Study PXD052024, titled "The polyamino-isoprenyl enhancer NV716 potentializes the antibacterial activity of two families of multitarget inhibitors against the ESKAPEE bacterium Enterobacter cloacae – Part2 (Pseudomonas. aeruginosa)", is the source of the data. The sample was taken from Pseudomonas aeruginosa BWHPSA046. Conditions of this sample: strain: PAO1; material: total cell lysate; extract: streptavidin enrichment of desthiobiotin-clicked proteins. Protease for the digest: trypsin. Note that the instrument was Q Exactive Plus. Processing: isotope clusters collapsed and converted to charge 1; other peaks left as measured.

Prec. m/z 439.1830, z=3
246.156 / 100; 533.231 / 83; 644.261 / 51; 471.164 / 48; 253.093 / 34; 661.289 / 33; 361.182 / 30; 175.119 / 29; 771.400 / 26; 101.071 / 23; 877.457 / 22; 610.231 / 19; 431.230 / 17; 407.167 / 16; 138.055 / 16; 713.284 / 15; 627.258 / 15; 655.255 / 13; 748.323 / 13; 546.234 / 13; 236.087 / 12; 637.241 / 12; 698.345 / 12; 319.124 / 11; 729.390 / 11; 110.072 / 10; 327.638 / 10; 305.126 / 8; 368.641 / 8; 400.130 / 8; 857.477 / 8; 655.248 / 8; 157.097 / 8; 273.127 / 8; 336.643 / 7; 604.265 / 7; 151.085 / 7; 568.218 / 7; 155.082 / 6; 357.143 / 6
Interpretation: AM[Oxidation]HDPSQD[Carbamidomethyl]DAR (0.70)
Neutral mass: 1314.527 Da
Peak assignments:
175.119	y1
246.156	y2
361.182	y3
533.231	y4
661.289	y5
748.323	y6
471.164	b4
236.087	b4^2
568.218	b5
655.248	b6
644.261	y5-NH3
155.082	b2-CH4SO
407.167	b4-CH4SO
637.241	b6-H2O
319.124	b6-H2O^2
627.258	a6
253.093	internal-HD
400.130	internal-M[Oxidation]HD
101.071	imm(Q)
110.072	imm(H)